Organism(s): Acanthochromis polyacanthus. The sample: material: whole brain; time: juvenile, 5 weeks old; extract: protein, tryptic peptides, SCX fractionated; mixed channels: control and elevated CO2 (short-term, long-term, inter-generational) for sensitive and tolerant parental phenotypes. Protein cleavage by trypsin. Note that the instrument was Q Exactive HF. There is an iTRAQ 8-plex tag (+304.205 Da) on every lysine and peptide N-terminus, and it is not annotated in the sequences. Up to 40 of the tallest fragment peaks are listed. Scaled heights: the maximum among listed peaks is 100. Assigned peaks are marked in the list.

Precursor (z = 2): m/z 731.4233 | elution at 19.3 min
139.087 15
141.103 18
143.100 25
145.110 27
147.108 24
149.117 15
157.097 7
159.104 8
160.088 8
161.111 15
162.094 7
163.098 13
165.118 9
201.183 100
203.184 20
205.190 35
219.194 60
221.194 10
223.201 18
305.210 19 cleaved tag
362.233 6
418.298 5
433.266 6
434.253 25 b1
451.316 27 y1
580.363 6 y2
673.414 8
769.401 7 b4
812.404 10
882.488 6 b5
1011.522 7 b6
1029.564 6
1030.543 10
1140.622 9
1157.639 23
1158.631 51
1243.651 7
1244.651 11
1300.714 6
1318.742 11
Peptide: ETSFIEK
Est. probability: 90%
Other candidates: nothing close
Formula: C52[13C]14H108N14[15N]2O20
Monoisotopic mass: 1460.8336 Da
Backbone bonds with an ion: 4 of 6
From protein: NADPH--cytochrome P450 reductase (POR, A0A3Q1ER45)
Neutral mass: 1460.832 Da